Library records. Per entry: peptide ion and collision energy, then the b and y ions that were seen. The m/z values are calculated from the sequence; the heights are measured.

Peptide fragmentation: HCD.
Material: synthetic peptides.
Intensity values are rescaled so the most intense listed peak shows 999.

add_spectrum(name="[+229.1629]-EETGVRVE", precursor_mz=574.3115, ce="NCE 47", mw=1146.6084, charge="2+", msms=[
    (148.060,120,"y1"),
    (247.129,130,"y2"),
    (359.213,290,"b1"),
    (403.230,100,"y3"),
    (451.251,210,"b6 2+"),
    (488.255,310,"b2"),
    (589.303,220,"b3"),
    (646.325,999,"b4"),
    (660.367,260,"y6"),
    (745.393,290,"b5"),
    (789.410,170,"y7")
])

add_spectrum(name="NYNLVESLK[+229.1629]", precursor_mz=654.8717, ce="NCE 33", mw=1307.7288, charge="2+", msms=[
    (278.114,519,"b2"),
    (376.276,430,"y1"),
    (392.156,370,"b3"),
    (489.360,190,"y2"),
    (505.241,190,"b4"),
    (576.392,500,"y3"),
    (705.434,999,"y4"),
    (804.503,639,"y5"),
    (917.587,90,"y6"),
    (1031.630,160,"y7")
])

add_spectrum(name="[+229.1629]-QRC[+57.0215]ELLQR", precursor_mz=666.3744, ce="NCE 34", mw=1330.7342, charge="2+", msms=[
    (175.119,999,"y1"),
    (303.178,90,"y2"),
    (358.229,150,"b1"),
    (402.205,220,"b4 2+"),
    (416.262,50,"y3"),
    (458.747,160,"b5 2+"),
    (514.330,60,"b2"),
    (515.289,140,"b6 2+"),
    (529.346,210,"y4"),
    (579.319,240,"b7 2+"),
    (803.403,180,"b4"),
    (818.419,150,"y6"),
    (916.487,90,"b5"),
    (1029.571,170,"b6"),
    (1157.630,480,"b7")
])

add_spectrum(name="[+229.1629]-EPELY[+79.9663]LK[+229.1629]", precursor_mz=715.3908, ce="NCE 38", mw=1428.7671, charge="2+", msms=[
    (359.213,999,"b1"),
    (376.276,420,"y1"),
    (423.240,30,"y4 2+"),
    (456.266,30,"b2"),
    (489.360,170,"y2"),
    (536.288,80,"y6 2+"),
    (585.308,140,"b3"),
    (698.392,90,"b4"),
    (732.389,100,"y3"),
    (845.474,90,"y4"),
    (941.422,50,"b5"),
    (1054.506,40,"b6"),
    (1071.569,300,"y6")
])

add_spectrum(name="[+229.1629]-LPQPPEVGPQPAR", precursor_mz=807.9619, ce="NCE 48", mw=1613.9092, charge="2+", msms=[
    (175.119,529,"y1"),
    (246.156,35,"y2"),
    (343.209,341,"y3"),
    (343.254,999,"b1"),
    (440.307,141,"b2"),
    (568.366,259,"b3"),
    (625.342,341,"y6"),
    (724.410,411,"y7"),
    (853.453,106,"y8"),
    (950.505,188,"y9"),
    (1047.558,223,"y10"),
    (1272.670,118,"y12")
])

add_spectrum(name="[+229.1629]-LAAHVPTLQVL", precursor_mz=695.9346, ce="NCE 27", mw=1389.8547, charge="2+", msms=[
    (132.102,20,"y1"),
    (231.170,20,"y2"),
    (359.229,50,"y3"),
    (361.232,60,"b5 2+"),
    (460.282,100,"b7 2+"),
    (472.313,10,"y4"),
    (485.328,30,"b3"),
    (516.824,130,"b8 2+"),
    (580.853,999,"b9 2+"),
    (622.387,190,"b4"),
    (630.387,779,"b10 2+"),
    (670.413,260,"y6"),
    (721.456,579,"b5"),
    (769.482,20,"y7"),
    (919.556,20,"b7"),
    (1032.640,60,"b8")
])

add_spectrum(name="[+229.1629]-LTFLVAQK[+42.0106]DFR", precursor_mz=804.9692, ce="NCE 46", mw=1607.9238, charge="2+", msms=[
    (175.119,440,"y1"),
    (322.187,999,"y2"),
    (343.254,330,"b1"),
    (437.214,20,"y3"),
    (444.302,370,"b2"),
    (591.370,450,"b3"),
    (607.320,30,"y4"),
    (704.454,370,"b4"),
    (735.378,20,"y5"),
    (803.523,140,"b5"),
    (806.416,50,"y6"),
    (874.560,30,"b6"),
    (905.484,40,"y7"),
    (1018.568,40,"y8"),
    (1165.636,20,"y9")
])

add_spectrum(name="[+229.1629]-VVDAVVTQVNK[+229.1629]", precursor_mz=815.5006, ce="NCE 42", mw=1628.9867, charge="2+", msms=[
    (329.239,639,"b1"),
    (376.276,300,"y1"),
    (428.307,200,"b2"),
    (490.319,310,"y2"),
    (543.334,999,"b3"),
    (544.337,140,"y8 2+"),
    (589.387,190,"y3"),
    (614.371,579,"b4"),
    (713.440,440,"b5"),
    (717.446,90,"y4"),
    (812.508,180,"b6"),
    (818.493,140,"y5"),
    (913.556,60,"b7"),
    (917.562,80,"y6"),
    (1016.630,30,"y7"),
    (1041.614,40,"b8"),
    (1087.667,40,"y8"),
    (1202.694,30,"y9"),
    (1301.763,20,"y10")
])

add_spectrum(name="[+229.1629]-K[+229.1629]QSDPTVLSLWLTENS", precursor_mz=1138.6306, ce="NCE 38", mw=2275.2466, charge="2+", msms=[
    (220.093,94,"y2"),
    (450.183,16,"y4"),
    (587.428,172,"b1"),
    (664.403,812,"b8 2+"),
    (707.919,999,"b9 2+"),
    (715.487,78,"b2"),
    (764.461,219,"b10 2+"),
    (802.519,62,"b3"),
    (857.501,47,"b11 2+"),
    (914.043,47,"b12 2+"),
    (917.546,859,"b4"),
    (1014.598,16,"b5"),
    (1115.646,78,"b6"),
    (1214.714,125,"b7"),
    (1327.799,94,"b8"),
    (1414.831,78,"b9"),
    (1527.915,47,"b10")
])

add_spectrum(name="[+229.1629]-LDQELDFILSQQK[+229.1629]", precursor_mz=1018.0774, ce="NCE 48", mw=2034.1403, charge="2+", msms=[
    (343.254,270,"b1"),
    (376.276,250,"y1"),
    (458.281,999,"b2"),
    (504.334,100,"y2"),
    (586.340,260,"b3"),
    (632.393,40,"y3"),
    (715.382,370,"b4"),
    (719.425,80,"y4"),
    (828.466,90,"b5"),
    (832.509,40,"y5"),
    (943.493,659,"b6"),
    (945.593,10,"y6"),
    (1090.562,120,"b7"),
    (1092.661,10,"y7"),
    (1203.646,20,"b8")
])

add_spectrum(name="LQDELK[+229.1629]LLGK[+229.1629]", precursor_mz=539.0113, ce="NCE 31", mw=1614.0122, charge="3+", msms=[
    (242.150,230,"b2"),
    (357.177,70,"b3"),
    (376.276,100,"y1"),
    (433.297,929,"y2"),
    (478.784,150,"b6 2+"),
    (486.219,50,"b4"),
    (508.865,300,"y5 2+"),
    (535.326,70,"b7 2+"),
    (546.381,450,"y3"),
    (565.407,190,"y6 2+"),
    (591.868,10,"b8 2+"),
    (599.304,10,"b5"),
    (629.929,200,"y7 2+"),
    (659.465,280,"y4"),
    (687.442,999,"y8 2+"),
    (751.471,80,"y9 2+"),
    (956.561,20,"b6")
])

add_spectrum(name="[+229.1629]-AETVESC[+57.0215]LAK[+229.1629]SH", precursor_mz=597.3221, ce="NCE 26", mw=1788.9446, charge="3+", msms=[
    (156.077,549,"y1"),
    (243.109,450,"y2"),
    (300.687,120,"y3 2+"),
    (336.206,280,"y4 2+"),
    (392.748,180,"y5 2+"),
    (430.250,40,"b2"),
    (472.763,130,"y6 2+"),
    (516.279,380,"y7 2+"),
    (531.298,150,"b3"),
    (580.800,120,"y8 2+"),
    (600.367,420,"y3"),
    (630.366,350,"b4"),
    (671.404,569,"y4"),
    (680.858,40,"y10 2+"),
    (745.380,20,"y11 2+"),
    (759.409,400,"b5"),
    (774.429,999,"b10 2+"),
    (784.488,180,"y5"),
    (817.945,989,"b11 2+"),
    (846.441,170,"b6"),
    (944.518,60,"y6"),
    (1006.471,230,"b7"),
    (1031.551,60,"y7"),
    (1119.555,70,"b8"),
    (1160.593,20,"y8"),
    (1190.592,50,"b9")
])

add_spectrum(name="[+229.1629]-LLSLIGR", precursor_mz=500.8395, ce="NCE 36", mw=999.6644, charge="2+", msms=[
    (175.119,549,"y1"),
    (232.140,120,"y2"),
    (343.254,430,"b1"),
    (345.224,70,"y3"),
    (456.338,260,"b2"),
    (458.309,60,"y4"),
    (543.370,709,"b3"),
    (545.341,240,"y5"),
    (656.454,999,"b4"),
    (658.425,549,"y6"),
    (769.539,340,"b5"),
    (826.560,210,"b6")
])